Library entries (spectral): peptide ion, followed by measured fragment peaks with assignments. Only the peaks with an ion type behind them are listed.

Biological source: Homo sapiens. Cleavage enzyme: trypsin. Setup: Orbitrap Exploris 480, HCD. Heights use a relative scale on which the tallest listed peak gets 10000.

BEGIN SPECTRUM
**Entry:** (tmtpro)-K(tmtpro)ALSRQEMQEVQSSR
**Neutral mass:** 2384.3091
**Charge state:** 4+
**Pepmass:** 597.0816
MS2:
112.087; 3299 R-17 immonium / 157.108; 1004 y1-18 / 158.093; 3477 y1-17 / 175.119; 10000 y1
245.124; 1389 y2-17 / 262.151; 1277 y2 / 305.215; 3010 intact tag / 332.156; 1195 y3-17
349.183; 1611 y3 / 404.781; 1229 b2^2 / 460.213; 1007 y4-17 / 461.320; 1258 b3^2
477.241; 2368 y4 / 574.375; 1289 b5-17^2 / 576.309; 5162 y5 / 604.008; 984 b10^3
638.403; 1356 b6-17^2 / 702.927; 1031 b7-17^2 / 703.428; 1116 b7-17^2 M+1 / 705.351; 2919 y6
833.413; 2268 y7 / 964.450; 3648 y8 / 1093.495; 1432 y9 / 1221.553; 1666 y10
1447.657; 1274 y12-17 / 1631.786; 1349 y14-17
END SPECTRUM
Certainty: high

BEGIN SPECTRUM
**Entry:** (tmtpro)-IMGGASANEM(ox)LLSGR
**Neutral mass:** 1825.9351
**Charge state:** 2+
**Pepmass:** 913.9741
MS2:
112.087; 1411 R-17 immonium / 158.093; 2479 y1-17 / 175.119; 8499 y1 / 305.215; 10000 intact tag
390.304; 3949 a1 / 418.299; 6191 b1 / 545.342; 2304 y5 / 549.340; 2082 b2
628.379; 2941 y6-64 / 663.382; 1611 b4 / 821.450; 1217 b6 / 881.979; 1963 p-64^2
892.488; 1160 b7 / 1214.616; 2120 y13-64 / 1345.660; 3365 y14-64
END SPECTRUM
Certainty: high

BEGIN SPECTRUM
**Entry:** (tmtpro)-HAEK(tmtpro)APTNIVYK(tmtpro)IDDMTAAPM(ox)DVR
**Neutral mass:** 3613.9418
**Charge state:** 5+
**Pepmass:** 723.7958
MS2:
110.071; 3602 H immonium / 136.076; 2796 Y immonium / 175.119; 4074 y1 / 221.640; 1922 b1^2
257.159; 1199 b2^2 / 274.187; 8867 y2 / 285.156; 954 y5-64^2 / 295.140; 919 internal PTN-18
305.215; 6150 intact tag / 313.151; 2076 internal PTN / 317.155; 1599 y5^2 / 321.681; 2004 b3^2
358.890; 2370 b4^3 / 382.569; 4777 b5^3 / 442.273; 2661 b1 / 486.617; 7841 b8^3
513.311; 913 b2 / 524.311; 4318 b9^3 / 537.831; 2860 b4^2 / 569.304; 3513 y5-64
573.350; 10000 b5^2 / 596.373; 1961 internal YK(tmtpro) / 633.303; 3218 y5 / 633.390; 930 internal AEK(tmtpro)
640.342; 1315 y6-64 / 695.442; 1279 internal VYK(tmtpro) / 704.339; 1098 y6 / 711.379; 2244 y7-64
729.422; 5012 b8^2 / 775.376; 1513 y7 / 785.964; 1443 b9^2 / 812.423; 1473 y8-64
824.486; 1206 internal YK(tmtpro)ID / 941.489; 1515 y14-64^2 / 943.467; 1103 y9-64 / 973.479; 898 y14^2
1058.490; 934 y10-64 / 1173.519; 1207 y11-64
END SPECTRUM
Certainty: high

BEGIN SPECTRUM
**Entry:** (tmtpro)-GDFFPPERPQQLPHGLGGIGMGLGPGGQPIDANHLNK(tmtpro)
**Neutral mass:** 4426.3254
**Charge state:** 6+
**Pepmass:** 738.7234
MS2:
110.071; 8690 H immonium / 120.081; 7642 F immonium / 143.118; 1304 internal GL-28 / 155.082; 4172 internal GP
171.113; 940 internal GL / 183.149; 2232 internal LP-28 / 207.124; 1233 internal PH-28 / 211.144; 956 internal LP
212.103; 3599 internal GPG / 235.119; 1645 internal PH / 286.151; 1640 internal ER / 305.215; 3462 intact tag
326.171; 1812 internal PID / 340.162; 3561 internal PGGQ / 408.257; 1367 y4^2 / 451.320; 8487 y1
477.263; 2821 b2 / 500.797; 1070 y6^2 / 511.251; 955 internal PIDAN / 550.299; 944 internal PGGQPI
555.639; 1148 y13^3 / 558.309; 1746 y7^2 / 565.363; 10000 y2 / 614.852; 886 y8^2
624.330; 3227 b3 / 648.309; 1693 internal PIDANH / 651.011; 2110 b14^3 / 654.864; 1818 y9-17^2
663.378; 8318 y9^2 / 670.017; 3855 b15^3 / 678.447; 4746 y3 / 707.711; 1462 b16^3
726.718; 2333 b17^3 / 745.726; 6167 b18^3 / 771.400; 5211 b4 / 783.422; 1386 b19^3
784.428; 1468 y12^2 / 815.506; 1870 y4 / 858.955; 8318 b12^2 / 865.116; 1332 b22^3
865.447; 2625 b22^3 M+1 / 976.011; 2025 b14^2
END SPECTRUM
Certainty: high

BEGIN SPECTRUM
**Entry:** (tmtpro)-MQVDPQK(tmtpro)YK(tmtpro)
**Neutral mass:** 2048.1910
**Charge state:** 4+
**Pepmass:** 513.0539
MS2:
136.076; 2032 Y immonium / 198.124; 927 internal PQ-28 / 215.103; 875 internal VD / 226.119; 1846 internal PQ
305.215; 4861 intact tag / 408.260; 1829 a1 / 436.255; 10000 b1 / 451.320; 3298 y1
523.846; 2379 y3^2 / 536.318; 1248 a2 / 561.368; 382 internal QK(tmtpro) / 564.313; 8916 b2
579.363; 645 y4-17^2 / 587.876; 771 y4^2 / 614.383; 3020 y2 / 635.387; 453 a3
636.402; 2097 y5^2 / 646.355; 425 b3-17 / 658.420; 462 internal PQK(tmtpro) / 663.382; 946 b3
778.409; 3066 b4
END SPECTRUM
Certainty: high